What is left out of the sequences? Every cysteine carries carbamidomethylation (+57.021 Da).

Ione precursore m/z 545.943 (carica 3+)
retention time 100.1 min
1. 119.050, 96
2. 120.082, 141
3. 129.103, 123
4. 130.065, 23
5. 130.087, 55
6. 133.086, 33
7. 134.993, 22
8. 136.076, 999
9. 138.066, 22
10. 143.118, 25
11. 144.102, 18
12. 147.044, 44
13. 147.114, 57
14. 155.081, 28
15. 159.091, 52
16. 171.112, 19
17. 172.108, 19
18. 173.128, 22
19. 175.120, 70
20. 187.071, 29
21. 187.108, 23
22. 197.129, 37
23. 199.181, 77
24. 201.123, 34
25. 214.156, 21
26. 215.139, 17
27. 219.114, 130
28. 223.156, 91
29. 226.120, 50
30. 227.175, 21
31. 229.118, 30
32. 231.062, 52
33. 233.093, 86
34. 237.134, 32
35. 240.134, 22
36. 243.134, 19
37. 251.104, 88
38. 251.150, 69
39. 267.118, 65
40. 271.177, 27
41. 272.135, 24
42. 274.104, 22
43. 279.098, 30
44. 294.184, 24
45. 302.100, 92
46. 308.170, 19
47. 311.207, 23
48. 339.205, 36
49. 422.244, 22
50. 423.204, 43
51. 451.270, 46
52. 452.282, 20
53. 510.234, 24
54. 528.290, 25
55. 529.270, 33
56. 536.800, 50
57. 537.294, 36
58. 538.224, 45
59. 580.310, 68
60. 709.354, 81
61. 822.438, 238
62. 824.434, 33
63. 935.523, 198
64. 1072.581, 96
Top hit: YDDAVHILEEYVR[Methyl]
Conf.: moderate, 75%
Runners-up: YDDAVHILEE[Methyl]YVR - very low, 5%; something else - very low, 20%
The peaks do not settle the modification site.
Fragment matches for the leading candidate:
mz,ion
136.08,Imm-Y
143.12,internal AV-28
171.11,internal AV
172.11,y1-17
187.07,internal DA
199.18,internal IL-28
215.14,internal LE-28
223.16,internal HI-28
227.18,internal IL
231.06,internal DD
237.13,internal VH
243.13,internal LE
251.10,a2
251.15,internal HI
271.18,y2-17
279.10,b2
302.10,internal DDA
308.17,internal AVH
451.27,y3
536.80,y8^2
580.31,y4
709.35,y5
822.44,y6
935.52,y7
1072.58,y8

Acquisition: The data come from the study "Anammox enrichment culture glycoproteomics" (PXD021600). Species in the dataset: Candidatus Kuenenia stuttgartensis and Candidatus Brocadia sapporoensis. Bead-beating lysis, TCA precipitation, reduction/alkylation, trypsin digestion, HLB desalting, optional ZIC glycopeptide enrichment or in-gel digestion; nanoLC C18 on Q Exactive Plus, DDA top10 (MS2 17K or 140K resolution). Digestion was done with trypsin. The fragments were produced by HCD.